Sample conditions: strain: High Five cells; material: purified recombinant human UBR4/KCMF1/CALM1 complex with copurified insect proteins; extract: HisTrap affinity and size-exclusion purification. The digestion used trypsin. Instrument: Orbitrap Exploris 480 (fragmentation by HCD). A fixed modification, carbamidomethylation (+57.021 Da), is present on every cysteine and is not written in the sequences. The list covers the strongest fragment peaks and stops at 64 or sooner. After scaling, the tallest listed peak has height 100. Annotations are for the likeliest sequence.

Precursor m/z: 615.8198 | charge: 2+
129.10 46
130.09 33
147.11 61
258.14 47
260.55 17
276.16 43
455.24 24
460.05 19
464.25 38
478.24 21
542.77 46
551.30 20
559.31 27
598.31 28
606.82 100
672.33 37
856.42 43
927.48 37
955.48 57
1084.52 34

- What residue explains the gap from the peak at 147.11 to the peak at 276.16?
  The interval measures 129.05 and matches glutamate (E), residue mass 129.04.

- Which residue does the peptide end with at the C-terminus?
  Lysine (K)

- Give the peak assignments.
  - y1, 147.11
- y2, 276.16
- y5, 559.31
- y9^2, 551.30
- b5, 672.33
- b7, 856.42
- b8, 955.48
- b8^2, 478.24
- b9, 1084.52
- b9^2, 542.77
- y1-H2O, 129.10
- y1-NH3, 130.09
- y2-H2O, 258.14
- a8, 927.48
- precursor-H2O^2, 606.82

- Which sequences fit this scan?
  EERKEPSVEK, confident, 98%

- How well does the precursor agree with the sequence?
  The error is -0.1 ppm, given a calculated m/z of 615.8199.